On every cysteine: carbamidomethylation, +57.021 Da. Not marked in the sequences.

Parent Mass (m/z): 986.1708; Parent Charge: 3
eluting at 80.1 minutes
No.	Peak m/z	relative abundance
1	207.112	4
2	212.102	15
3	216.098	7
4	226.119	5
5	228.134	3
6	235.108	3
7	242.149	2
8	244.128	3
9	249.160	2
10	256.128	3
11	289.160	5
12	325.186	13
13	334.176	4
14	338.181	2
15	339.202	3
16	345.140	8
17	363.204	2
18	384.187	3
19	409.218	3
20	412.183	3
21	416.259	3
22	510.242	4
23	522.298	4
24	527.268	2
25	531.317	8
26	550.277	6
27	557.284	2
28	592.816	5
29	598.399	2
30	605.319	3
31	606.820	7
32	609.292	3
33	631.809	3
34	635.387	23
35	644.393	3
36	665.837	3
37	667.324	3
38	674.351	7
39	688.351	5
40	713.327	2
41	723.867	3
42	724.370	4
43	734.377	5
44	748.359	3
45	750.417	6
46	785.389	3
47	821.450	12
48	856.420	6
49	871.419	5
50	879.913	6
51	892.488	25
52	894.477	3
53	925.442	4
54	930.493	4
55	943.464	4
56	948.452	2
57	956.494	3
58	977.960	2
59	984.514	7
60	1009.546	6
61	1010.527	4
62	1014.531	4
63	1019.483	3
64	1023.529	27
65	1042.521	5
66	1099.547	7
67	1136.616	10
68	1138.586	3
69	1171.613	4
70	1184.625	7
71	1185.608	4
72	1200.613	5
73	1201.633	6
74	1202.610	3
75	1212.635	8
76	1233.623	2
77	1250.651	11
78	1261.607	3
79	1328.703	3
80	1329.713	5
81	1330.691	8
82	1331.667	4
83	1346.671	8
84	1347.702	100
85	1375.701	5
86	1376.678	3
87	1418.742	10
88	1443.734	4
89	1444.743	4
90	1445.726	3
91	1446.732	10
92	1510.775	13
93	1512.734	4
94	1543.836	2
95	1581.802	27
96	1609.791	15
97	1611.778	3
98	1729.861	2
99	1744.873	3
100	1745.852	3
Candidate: AGKDREQASVGLYAYPNLMAADILAYR
Posterior probability: 99%
Runners-up: none
Modified residues: none
Molecular formula: C131H206N36O40S
Theoretical neutral mass: 2955.4913 Da
Error: -0.2 ppm
Intensity explained: 68%
Bonds covered: 19 of 26
Residues the ladder does not order: A1-Q7, Y26-R27
Peak labels:
  207.112 YA-CO internal
  212.102 PN internal
  228.134 NL internal
  235.108 YA internal
  244.128 KD internal
  325.186 PNL internal
  334.176 GLY internal
  338.181 y_2
  384.187 b_7-H2O++
  409.218 y_3
  522.298 y_4
  550.277 b_11++
  606.820 b_12++
  635.387 y_5
  665.837 y_12-NH3++
  674.351 y_12++
  688.351 b_13++
  723.867 b_14++
  724.370 b_14++ isotope
  750.417 y_6
  785.389 b_7
  821.450 y_7
  856.420 b_8
  892.488 y_8
  925.442 b_9-H2O
  943.464 b_9
  1014.531 a_10
  1023.529 y_9
  1042.521 b_10
  1099.547 b_11
  1136.616 y_10
  1212.635 b_12
  1233.623 y_11-NH3
  1250.651 y_11
  1329.713 y_12-H2O
  1330.691 y_12-NH3
  1347.702 y_12
  1375.701 b_13
  1418.742 a_14
  1446.732 b_14
  1510.775 y_13
  1581.802 y_14
  1609.791 b_15
  1744.873 y_15

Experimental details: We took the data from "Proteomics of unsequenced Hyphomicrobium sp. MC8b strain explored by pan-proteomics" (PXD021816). Source species: Hyphomicrobium sp. MC8b. Sample details: strain: MC8b; material: cells; medium: mineral minimal medium; time: exponential phase; genome: PRJEB40967. enzyme=trypsin. Which instrument? Q Exactive HF.